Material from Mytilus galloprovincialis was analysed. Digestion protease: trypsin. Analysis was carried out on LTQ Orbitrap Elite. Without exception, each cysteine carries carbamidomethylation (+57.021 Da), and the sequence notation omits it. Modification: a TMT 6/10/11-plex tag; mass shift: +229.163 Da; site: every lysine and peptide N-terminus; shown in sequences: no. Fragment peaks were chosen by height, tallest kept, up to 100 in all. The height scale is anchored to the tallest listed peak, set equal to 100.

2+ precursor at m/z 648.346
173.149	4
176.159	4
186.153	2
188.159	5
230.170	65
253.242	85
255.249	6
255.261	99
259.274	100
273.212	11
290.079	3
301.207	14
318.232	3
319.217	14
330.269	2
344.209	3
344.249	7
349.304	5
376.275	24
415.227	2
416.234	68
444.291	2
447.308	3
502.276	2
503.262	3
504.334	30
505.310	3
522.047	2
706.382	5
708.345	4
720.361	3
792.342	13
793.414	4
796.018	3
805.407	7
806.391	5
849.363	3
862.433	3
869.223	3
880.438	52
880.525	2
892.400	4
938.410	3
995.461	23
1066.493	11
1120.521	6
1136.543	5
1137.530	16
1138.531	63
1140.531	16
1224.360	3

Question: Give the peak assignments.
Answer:
mz,ion
376.275,y1
447.308,y2
504.334,y3
706.382,y5
793.414,y6
880.438,y7
995.461,y8
301.207,b1
416.234,b2
503.262,b3
792.342,b6
849.363,b7
862.433,y7-H2O
273.212,a1
230.170,tag ion

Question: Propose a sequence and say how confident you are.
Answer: AN(deam)SSSDGAK (0.99)

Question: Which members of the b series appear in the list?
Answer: b1, b2, b3, b6 and b7.